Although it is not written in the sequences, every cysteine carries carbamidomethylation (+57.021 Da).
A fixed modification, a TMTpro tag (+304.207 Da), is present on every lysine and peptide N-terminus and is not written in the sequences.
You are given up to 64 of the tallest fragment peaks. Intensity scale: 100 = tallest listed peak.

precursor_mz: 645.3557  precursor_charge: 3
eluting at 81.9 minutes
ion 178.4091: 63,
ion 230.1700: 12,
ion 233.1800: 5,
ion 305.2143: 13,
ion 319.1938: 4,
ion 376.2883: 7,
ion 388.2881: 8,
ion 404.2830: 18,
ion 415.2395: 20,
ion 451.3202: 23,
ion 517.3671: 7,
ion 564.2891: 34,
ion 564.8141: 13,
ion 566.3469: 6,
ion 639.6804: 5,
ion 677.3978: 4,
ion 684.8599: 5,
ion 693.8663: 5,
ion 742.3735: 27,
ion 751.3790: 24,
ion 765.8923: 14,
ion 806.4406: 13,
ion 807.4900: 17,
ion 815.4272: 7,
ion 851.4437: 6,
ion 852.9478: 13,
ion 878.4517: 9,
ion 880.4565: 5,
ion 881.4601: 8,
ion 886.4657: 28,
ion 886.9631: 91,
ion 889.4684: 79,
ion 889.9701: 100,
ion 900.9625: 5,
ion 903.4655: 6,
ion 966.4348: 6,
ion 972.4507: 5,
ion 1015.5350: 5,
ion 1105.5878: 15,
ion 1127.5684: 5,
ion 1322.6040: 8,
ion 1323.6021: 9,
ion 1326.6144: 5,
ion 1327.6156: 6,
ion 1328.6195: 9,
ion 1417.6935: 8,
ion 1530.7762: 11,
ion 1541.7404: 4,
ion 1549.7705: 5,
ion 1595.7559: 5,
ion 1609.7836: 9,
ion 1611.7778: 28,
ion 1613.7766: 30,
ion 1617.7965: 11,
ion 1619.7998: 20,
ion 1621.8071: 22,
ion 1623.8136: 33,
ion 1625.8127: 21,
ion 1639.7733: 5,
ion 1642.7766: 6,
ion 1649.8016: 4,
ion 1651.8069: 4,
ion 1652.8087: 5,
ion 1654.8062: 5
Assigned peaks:
451.3202,y1 +K
566.3469,y2 +D
807.4900,y4 +LQ
1015.5350,y6 +AD(na)
564.8141,y7++ +L
1417.6935,y9 +CE
1530.7762,y10 +L
765.8923,y10++
404.2830,b1 +V
517.3671,b2 +L
677.3978,b3 +C
806.4406,b4 +E
1127.5684,b7 +LAD(na)
376.2883,a1
639.6804,parent-NH3+++
305.2143,intact tag
Assignment: VLCELADLQDK plus a sodium ion in place of a proton (+21.982 Da), site not determined
Probability correct: 90%
Protein: T-complex protein 1 subunit alpha (TCP1, P17987)
Location: 74-84
Protein's organism: Homo sapiens
Observed mass: 1933.045 Da

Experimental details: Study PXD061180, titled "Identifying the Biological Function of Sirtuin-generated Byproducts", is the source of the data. Derived from Homo sapiens. The sample: strain: HCT116; material: cell lysate; extract: soluble fraction after 48-58 °C heat gradient; multiplexed treatments: water control, O-acetyl-ADP-ribose, ADP-ribose, nicotinamide, NAD, AMP (1 mM each). Digestion protease: trypsin. Fragmentation was carried out by HCD, with Orbitrap Fusion Lumos as the instrument.